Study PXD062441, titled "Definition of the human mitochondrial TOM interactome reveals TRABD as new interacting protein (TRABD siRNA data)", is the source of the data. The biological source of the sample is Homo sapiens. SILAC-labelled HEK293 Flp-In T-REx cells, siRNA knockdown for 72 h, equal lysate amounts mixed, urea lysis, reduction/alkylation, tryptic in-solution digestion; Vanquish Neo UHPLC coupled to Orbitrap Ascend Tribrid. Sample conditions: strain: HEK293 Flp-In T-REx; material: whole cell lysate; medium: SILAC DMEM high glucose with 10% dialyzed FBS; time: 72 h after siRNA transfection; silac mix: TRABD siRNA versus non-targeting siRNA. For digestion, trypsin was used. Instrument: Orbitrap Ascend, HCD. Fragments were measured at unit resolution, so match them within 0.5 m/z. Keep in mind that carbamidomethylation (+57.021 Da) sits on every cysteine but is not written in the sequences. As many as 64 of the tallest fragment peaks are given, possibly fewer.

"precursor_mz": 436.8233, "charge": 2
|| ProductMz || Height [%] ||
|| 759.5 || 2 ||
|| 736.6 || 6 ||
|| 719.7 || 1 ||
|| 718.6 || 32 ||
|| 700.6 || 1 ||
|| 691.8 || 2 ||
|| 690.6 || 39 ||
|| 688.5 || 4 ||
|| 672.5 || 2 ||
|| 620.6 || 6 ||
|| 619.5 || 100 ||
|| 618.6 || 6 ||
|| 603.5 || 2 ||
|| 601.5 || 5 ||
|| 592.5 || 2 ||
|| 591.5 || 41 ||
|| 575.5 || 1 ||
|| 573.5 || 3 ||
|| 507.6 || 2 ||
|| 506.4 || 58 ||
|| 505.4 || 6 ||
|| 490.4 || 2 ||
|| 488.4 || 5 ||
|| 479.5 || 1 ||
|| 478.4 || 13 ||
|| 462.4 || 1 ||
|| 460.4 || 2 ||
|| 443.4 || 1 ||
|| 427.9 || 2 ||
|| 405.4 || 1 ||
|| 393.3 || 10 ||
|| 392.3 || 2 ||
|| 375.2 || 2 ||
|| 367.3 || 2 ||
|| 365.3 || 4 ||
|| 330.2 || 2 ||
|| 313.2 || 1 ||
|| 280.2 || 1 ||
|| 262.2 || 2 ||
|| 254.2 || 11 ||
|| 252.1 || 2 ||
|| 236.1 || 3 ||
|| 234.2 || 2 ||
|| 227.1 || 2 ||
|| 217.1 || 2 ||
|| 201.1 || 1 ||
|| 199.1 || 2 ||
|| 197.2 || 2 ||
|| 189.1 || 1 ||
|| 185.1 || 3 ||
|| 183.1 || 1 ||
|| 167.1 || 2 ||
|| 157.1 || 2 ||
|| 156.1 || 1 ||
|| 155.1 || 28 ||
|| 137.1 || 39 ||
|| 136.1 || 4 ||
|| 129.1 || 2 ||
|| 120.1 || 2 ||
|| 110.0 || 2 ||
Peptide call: R[Label:13C(6)15N(4)]IILLVK[Label:13C(6)15N(2)], probability 99%
Elemental formula: C29[13C]12H79N5[15N]6O8
Error: -2.0 ppm
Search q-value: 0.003
From protein: 6-phosphogluconate dehydrogenase, decarboxylating (PGD, P52209)
Precursor neutral mass: 871.632 Da
Order taken from the database: R1-I3
Marked peaks: 619.5 = b5, 506.4 = b4, 137.1 = y1-18, 718.6 = b6, 155.1 = y1, 478.4 = a4, 254.2 = y2, 393.3 = b3, 620.6 = b5 isotope, 601.5 = b5-18, 488.4 = b4-18, 365.3 = a3, 236.1 = y2-18, 427.9 = p-18^2, 252.1 = a2, 367.3 = y3, 719.7 = b6 isotope